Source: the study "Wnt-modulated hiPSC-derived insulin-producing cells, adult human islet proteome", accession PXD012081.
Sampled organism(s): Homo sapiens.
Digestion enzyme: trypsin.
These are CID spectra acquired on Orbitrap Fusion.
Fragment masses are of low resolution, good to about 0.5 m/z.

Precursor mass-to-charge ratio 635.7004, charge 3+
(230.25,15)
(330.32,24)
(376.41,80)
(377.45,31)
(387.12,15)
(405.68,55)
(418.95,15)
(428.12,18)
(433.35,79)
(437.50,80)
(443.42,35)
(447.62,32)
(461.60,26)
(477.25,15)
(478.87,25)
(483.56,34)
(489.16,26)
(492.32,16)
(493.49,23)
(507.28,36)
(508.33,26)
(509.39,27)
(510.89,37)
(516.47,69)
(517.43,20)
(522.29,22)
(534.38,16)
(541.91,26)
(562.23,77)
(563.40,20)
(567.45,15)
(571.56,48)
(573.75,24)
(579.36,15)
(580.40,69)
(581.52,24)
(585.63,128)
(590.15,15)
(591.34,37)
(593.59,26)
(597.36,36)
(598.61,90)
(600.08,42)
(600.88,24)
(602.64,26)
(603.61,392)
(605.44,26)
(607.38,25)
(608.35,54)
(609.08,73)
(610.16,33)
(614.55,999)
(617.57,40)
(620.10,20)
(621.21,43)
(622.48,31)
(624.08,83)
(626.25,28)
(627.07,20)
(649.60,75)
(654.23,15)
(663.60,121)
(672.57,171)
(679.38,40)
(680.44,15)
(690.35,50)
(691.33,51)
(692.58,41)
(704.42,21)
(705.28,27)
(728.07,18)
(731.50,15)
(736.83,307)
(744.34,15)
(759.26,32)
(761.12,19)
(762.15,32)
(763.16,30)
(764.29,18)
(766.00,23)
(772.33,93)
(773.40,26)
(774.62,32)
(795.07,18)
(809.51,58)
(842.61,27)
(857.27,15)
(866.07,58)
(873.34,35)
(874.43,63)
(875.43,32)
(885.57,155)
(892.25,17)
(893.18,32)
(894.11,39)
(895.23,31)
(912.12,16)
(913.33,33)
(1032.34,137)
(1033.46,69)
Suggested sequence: (tmt)-QGFPIIFHGVM(ox)GK(tmt)
Estimated confidence: near certain
Formula: C84[13C]8H143N19[15N]2O20S | Intensity explained: 25% | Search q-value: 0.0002 | Source protein: Helicase MOV-10 (MOV10, Q9HCE1) | Protein positions: 772-784 | Organism: Homo sapiens | Measured neutral mass: 1904.079 Da | Order not fixed by the main ion series: Q1-F3, F7-H8
Marked peaks: 736.83 -> b11++ | 672.57 -> y10++ | 885.57 -> b6 | 585.63 -> b8++ | 663.60 -> b10++ | 772.33 -> b5 | 624.08 -> y9++ | 376.41 -> y1 | 433.35 -> y2 | 580.40 -> y3 | 679.38 -> y4 | 773.40 -> b5 iso1 | 581.52 -> y3 iso1 | 680.44 -> y4 iso1